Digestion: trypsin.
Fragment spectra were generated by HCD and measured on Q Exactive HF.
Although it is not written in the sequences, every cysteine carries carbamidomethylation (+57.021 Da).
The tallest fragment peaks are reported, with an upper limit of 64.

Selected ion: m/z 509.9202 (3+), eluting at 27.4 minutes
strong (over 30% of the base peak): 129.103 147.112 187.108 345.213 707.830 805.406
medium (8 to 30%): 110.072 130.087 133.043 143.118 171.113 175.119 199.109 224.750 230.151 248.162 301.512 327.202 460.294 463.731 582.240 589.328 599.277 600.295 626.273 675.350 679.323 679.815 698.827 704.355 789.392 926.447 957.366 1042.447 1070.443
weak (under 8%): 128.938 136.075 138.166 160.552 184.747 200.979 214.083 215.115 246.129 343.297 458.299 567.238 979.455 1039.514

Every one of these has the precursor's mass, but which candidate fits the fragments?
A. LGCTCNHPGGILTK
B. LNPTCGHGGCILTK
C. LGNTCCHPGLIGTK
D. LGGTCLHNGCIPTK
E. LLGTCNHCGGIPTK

Answer: D (LGGTCLHNGCIPTK). In terms of matched b and y ions, the counts are 5 for A, 3 for B, 5 for C, 13 for D and 6 for E.

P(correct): 99%
Peak assignments:
m/z 110.072: imm(H)
m/z 129.103: y1-H2O
m/z 130.087: y1-NH3
m/z 133.043: imm(C(cam))
m/z 143.118: a2
m/z 147.112: y1
m/z 171.113: b2
m/z 199.109: internal PT
m/z 230.151: y2-H2O
m/z 248.162: y2
m/z 327.202: y3-H2O
m/z 345.213: y3
m/z 458.299: y4
m/z 463.731: y8 2+
m/z 600.295: y10 2+
m/z 675.350: y6
m/z 679.323: y12 2+
m/z 698.827: y13-H2O 2+
m/z 707.830: y13 2+
m/z 789.392: y7
m/z 926.447: y8
m/z 1070.443: b10